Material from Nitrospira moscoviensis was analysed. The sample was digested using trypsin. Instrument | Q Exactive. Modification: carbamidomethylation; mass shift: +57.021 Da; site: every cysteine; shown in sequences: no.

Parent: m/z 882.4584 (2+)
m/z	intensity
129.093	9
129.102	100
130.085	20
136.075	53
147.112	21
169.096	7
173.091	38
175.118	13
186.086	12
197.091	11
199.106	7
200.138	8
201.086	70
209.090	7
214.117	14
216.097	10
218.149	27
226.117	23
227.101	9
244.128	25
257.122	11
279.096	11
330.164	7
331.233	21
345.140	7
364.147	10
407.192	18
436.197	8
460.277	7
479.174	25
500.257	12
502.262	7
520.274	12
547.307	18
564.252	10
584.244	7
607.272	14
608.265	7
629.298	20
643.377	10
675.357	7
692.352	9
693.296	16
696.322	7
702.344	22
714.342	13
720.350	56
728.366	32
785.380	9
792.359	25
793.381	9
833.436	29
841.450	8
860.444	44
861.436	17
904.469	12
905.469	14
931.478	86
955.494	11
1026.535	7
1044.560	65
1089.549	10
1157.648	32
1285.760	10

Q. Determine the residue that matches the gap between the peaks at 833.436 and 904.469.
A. The gap comes to 71.033. The residue that fits is alanine (A), residue mass 71.037.

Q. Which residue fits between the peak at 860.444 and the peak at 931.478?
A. It works out to 71.034, which fits alanine (A) (residue mass 71.037).

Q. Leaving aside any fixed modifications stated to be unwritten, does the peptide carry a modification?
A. No, none.

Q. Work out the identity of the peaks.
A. {"y1": 147.112, "y2": 218.149, "y3": 331.233, "y4": 460.277, "y5": 547.307, "y6": 675.357, "y8": 860.444, "y9": 931.478, "y10": 1044.560, "y11": 1157.648, "y12": 1285.760, "y12^2+": 643.377, "b2": 201.086, "b3": 364.147, "b4": 479.174, "b5": 607.272, "b6": 720.350, "b7": 833.436, "b8": 904.469, "b10": 1089.549, "y1-H2O": 129.102, "y1-NH3": 130.085, "y2-H2O": 200.138, "b6-H2O": 702.344, "a2": 173.091, "internal GQ": 186.086, "internal QS": 216.097, "internal DK": 244.128, "internal QQ": 257.122, "internal YD": 279.096, "internal SEL": 330.164, "internal QSE": 345.140, "internal YDK": 407.192, "internal YDKL": 520.274, "imm Y": 136.075, "b8 M+1": 905.469}

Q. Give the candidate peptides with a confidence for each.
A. AEYDKLIAGQQSELAK [0.99]